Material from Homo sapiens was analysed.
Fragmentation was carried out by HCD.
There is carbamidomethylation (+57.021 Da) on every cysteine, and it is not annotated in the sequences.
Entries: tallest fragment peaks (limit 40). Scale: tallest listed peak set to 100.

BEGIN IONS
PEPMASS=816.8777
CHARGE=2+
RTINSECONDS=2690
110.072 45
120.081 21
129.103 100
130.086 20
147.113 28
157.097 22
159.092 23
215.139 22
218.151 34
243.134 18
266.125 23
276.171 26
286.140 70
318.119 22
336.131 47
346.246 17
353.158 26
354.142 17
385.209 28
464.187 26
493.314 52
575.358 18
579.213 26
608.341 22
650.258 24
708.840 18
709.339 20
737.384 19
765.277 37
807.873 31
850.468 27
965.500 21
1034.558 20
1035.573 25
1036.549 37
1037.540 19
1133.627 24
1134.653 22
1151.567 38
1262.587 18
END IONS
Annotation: {"H immonium": 110.072, "F immonium": 120.081, "y1-H2O": 129.103, "y1-NH3": 130.086, "y1": 147.113, "internal IE-CO": 215.139, "y2": 218.151, "internal IE": 243.134, "internal HQ": 266.125, "internal FK": 276.171, "b3-H2O": 336.131, "y3": 346.246, "internal SHQ": 353.158, "b3": 354.142, "b4-H2O": 464.187, "y4": 493.314, "b5-H2O": 579.213, "y5": 608.341, "b6-H2O": 650.258, "y12²⁺": 708.840, "y12²⁺+i": 709.339, "y6": 737.384, "b7-H2O": 765.277, "precursor-H2O²⁺": 807.873, "y7": 850.468, "y8": 965.500, "y10": 1151.567, "y11-NH3": 1262.587}
Leading candidate: ESHQDADIEDFKAK
Assignment confidence: 0.99
Not ruled out: none found
Modifications: none
Elemental formula: C69H105N19O27
Calculated mass: 1631.7427 Da
Precursor error: -1.2 ppm
Intensity explained: 71%
Cleavages seen: 11 of 13
Protein match: Endoplasmic reticulum chaperone BiP (HSPA5, P11021)
Position in protein: 606-619
Species: Homo sapiens
Precursor neutral mass: 1631.741 Da
Order taken from the database: E1-S2, D5-A6